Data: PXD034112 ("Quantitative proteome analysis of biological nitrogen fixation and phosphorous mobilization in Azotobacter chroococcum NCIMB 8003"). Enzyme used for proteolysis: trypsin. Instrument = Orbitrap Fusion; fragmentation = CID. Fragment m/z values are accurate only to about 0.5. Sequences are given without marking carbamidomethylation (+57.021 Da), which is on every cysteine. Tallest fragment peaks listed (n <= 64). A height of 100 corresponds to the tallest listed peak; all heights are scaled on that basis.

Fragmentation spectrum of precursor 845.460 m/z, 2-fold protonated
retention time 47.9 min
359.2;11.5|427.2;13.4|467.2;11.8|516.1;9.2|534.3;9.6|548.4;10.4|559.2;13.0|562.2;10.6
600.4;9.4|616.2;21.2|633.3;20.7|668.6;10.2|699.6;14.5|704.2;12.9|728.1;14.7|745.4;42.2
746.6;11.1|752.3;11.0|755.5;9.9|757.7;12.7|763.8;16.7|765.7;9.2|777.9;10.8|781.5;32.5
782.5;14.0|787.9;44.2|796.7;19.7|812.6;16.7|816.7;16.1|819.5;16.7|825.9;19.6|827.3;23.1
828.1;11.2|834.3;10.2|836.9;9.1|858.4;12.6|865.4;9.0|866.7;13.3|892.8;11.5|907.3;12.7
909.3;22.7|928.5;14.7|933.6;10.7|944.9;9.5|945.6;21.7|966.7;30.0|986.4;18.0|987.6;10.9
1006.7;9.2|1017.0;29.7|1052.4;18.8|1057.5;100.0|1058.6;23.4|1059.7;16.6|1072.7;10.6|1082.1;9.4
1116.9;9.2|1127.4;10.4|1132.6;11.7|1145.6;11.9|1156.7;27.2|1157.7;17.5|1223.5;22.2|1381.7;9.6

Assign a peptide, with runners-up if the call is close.
1. GAYNKVAQLGEAELAR, 0.99

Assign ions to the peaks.
y3+ = 359.2, b5-H2O+ = 516.1, b5+ = 534.3, y5+ = 559.2, b6-NH3+ = 616.2, b6+ = 633.3, b7+ = 704.2, y7+ = 745.4, y7+ isotope = 746.6, y14++ = 781.5, y8+ = 858.4, b9-NH3+ = 928.5, b9+ = 945.6, y9+ = 986.4, y9+ isotope = 987.6, y10+ = 1057.5, y10+ isotope = 1058.6, y11+ = 1156.7, y11+ isotope = 1157.7

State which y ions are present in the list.
y3, y5, y7, y8, y9, y10, y11 and y14.

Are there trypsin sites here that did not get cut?
Missed cleavages: 1; C-terminal to K5.